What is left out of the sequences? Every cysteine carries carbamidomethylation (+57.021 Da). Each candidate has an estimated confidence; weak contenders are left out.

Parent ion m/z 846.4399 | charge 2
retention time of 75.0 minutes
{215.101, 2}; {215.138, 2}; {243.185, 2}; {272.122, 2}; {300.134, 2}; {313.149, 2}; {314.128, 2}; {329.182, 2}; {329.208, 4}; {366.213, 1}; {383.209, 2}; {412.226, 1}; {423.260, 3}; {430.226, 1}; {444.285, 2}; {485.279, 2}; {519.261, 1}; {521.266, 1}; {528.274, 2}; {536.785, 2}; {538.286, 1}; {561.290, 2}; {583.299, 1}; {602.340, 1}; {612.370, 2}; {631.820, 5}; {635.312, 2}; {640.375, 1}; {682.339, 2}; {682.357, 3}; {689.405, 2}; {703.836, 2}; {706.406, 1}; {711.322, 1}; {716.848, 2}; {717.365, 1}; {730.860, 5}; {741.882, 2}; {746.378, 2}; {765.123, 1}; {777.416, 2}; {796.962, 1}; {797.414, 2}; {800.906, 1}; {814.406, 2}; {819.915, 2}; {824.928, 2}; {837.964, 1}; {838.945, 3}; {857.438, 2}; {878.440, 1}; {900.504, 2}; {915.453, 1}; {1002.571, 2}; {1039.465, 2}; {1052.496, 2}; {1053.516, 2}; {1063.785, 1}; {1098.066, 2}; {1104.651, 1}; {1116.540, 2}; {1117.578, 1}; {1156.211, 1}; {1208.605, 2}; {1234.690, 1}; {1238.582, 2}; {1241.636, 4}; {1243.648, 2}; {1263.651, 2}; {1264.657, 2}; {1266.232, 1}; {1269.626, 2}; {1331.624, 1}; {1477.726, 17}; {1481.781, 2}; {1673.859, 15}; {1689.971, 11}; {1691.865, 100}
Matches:
* TIGGTPLHTFEDYIK - almost certain
Modifications: none | Neutral mass: 1690.865 Da | Residues the ladder does not order: T1-I2, F10-E11, I14-K15
Fragment assignments:
* 423.26 = y3
* 538.29 = y4
* 814.41 = y6
* 915.45 = y7
* 1052.50 = y8
* 583.30 = y9^2
* 631.82 = y10^2
* 682.36 = y11^2
* 1477.73 = y13
* 215.14 = b2
* 329.18 = b4
* 430.23 = b5
* 640.38 = b7
* 777.42 = b8
* 1269.63 = b12
* 635.31 = b12^2
* 716.85 = b13^2
* 521.27 = y4-NH3
* 730.86 = y13-NH3^2
* 412.23 = b5-H2O
* 612.37 = a7
* 1691.87 = p
* 313.15 = internal-GGTP

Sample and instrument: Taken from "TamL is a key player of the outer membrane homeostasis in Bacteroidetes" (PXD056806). Species sampled: Flavobacterium johnsoniae. Sample conditions: medium: CYE medium. Protease used: trypsin. What were the spectra measured on? timsTOF Pro.